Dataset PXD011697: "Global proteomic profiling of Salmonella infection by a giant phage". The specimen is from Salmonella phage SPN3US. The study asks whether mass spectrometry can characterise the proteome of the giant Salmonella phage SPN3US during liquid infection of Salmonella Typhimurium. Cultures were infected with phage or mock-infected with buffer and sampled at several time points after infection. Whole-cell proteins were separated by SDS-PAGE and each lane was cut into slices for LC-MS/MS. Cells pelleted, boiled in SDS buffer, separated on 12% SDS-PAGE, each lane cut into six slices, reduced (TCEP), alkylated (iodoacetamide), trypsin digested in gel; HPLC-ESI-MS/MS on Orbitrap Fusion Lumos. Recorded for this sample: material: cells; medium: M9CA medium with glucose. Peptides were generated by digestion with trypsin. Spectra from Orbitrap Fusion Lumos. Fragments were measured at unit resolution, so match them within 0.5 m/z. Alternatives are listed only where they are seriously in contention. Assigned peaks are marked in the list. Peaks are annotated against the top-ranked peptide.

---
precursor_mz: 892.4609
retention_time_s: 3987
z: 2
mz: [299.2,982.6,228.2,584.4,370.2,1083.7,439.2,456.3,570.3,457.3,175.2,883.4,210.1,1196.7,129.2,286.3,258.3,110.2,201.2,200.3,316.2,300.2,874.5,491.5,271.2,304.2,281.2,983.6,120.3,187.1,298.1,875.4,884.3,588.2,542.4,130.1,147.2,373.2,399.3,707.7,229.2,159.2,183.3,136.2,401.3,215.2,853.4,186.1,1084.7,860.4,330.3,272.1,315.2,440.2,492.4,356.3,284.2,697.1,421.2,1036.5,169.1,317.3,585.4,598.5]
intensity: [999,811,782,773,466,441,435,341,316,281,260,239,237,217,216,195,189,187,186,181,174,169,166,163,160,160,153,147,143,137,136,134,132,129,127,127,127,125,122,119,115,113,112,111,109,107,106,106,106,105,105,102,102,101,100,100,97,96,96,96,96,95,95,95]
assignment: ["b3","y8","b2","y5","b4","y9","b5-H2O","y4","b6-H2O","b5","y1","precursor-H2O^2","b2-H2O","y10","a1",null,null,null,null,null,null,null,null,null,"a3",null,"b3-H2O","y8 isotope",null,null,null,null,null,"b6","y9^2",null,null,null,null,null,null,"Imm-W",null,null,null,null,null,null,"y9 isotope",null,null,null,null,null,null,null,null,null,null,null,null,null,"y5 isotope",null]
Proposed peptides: {"[Acetyl]-NAAASMITPWDKPAIR": "85%"}
Error: -0.8 ppm
Bond coverage: 10 of 15
Neutral mass: 1782.907 Da